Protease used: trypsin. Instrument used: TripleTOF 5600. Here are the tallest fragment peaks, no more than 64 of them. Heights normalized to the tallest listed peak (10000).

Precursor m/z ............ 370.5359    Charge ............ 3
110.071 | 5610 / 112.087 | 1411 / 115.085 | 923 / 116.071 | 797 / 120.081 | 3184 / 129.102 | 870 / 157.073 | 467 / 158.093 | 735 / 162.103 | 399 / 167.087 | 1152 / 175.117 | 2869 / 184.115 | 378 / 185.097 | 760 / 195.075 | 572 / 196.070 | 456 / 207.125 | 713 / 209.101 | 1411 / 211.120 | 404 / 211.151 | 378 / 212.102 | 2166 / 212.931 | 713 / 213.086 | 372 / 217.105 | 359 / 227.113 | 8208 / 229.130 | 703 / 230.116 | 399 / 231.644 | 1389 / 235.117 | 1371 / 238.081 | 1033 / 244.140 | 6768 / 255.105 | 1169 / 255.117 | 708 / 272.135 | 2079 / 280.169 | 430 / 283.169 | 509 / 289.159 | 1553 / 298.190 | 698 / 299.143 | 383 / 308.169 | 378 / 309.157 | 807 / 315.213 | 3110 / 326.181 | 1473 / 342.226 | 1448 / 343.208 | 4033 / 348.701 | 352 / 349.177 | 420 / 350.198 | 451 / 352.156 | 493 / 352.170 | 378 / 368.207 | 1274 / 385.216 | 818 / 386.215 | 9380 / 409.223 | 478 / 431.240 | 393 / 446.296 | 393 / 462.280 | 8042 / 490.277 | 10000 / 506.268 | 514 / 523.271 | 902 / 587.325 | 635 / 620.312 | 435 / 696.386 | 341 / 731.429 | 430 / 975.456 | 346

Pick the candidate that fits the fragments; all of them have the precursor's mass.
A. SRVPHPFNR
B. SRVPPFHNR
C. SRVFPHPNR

The answer is C. The number of matched b and y ions is 4 for A, 4 for B and 8 for C.

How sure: 99%
What each peak is:
| m/z | ion |
|---|---|
| 175.12 | y1 +R |
| 289.16 | y2 +N |
| 386.22 | y3 +P |
| 523.27 | y4 +H |
| 244.14 | b2 +SR |
| 343.21 | b3 +V |
| 490.28 | b4 +F |
| 587.33 | b5 +P |
| 158.09 | y1-NH3 |
| 272.14 | y2-NH3 |
| 185.10 | y3-NH3^2+ |
| 227.11 | b2-NH3 |
| 326.18 | b3-NH3 |
| 315.21 | a3 |
| 462.28 | a4 |
| 207.13 | PH-CO internal |
| 212.10 | PN internal |
| 235.12 | PH internal |
| 110.07 | immonium H |
| 112.09 | immonium R-NH3 |
| 120.08 | immonium F |